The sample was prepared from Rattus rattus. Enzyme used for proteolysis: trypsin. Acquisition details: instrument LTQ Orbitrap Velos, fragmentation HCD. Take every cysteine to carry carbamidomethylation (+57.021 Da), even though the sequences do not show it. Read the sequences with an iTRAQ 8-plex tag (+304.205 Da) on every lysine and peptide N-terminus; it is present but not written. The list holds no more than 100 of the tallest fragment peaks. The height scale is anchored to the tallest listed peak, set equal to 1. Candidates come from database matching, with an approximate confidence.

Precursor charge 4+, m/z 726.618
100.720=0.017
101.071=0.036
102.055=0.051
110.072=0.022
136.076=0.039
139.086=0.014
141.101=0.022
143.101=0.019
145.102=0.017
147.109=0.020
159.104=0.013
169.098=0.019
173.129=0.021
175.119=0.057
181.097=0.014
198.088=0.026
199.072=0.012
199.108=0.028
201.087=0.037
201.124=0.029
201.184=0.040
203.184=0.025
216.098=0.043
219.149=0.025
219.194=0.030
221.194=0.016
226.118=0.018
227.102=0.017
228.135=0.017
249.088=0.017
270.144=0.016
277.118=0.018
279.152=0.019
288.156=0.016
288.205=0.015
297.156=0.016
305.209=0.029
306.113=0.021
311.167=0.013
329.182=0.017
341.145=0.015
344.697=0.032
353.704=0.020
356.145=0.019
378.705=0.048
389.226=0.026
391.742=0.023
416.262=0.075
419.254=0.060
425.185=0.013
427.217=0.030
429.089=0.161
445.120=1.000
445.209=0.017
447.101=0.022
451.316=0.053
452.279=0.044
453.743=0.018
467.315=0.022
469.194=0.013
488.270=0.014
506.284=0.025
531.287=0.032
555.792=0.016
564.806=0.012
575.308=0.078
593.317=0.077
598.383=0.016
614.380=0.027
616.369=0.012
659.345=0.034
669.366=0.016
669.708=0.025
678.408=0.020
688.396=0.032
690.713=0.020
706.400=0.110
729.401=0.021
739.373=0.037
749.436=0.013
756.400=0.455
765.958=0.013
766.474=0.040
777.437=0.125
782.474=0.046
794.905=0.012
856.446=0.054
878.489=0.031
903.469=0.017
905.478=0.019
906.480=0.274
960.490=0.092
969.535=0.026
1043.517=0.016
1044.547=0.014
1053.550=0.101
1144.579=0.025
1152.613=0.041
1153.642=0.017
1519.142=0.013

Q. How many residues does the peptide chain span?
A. 23 residues.

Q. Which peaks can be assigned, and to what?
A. 175.119: y1+ +R | 288.205: y2+ +I | 416.262: y3+ +Q | 531.287: y4+ +D | 659.345: y5+ +Q | 756.400: y6+ +P | 378.705: y6++ | 903.469: y7+ +F | 960.490: y8+ +G | 419.254: b1+ +N | 506.284: b2+ +S | 593.317: b3+ +S | 706.400: b4+ +L | 777.437: b5+ +A | 906.480: b6+ +E | 1053.550: b7+ +F | 1152.613: b8+ +V | 739.373: y6-NH3+ | 1043.517: y9-CH4SO+ | 1144.579: y10-CH4SO+ | 488.270: b2-H2O+ | 575.308: b3-H2O+ | 688.396: b4-H2O+ | 678.408: a4+ | 749.436: a5+ | 878.489: a6+ | 270.144: int. SSL-H2O | 288.156: int. SSL | 306.113: int. TM(+15.99)G | 311.167: int. QSL-H2O | 329.182: int. QSL | 341.145: int. PQD | 101.071: immonium Q | 102.055: immonium E | 305.209: whole tag

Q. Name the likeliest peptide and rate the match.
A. NSSLAEFVQSLSQTM(+15.99)GFPQDQIR
Confidence: 0.99

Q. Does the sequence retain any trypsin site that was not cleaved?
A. None present.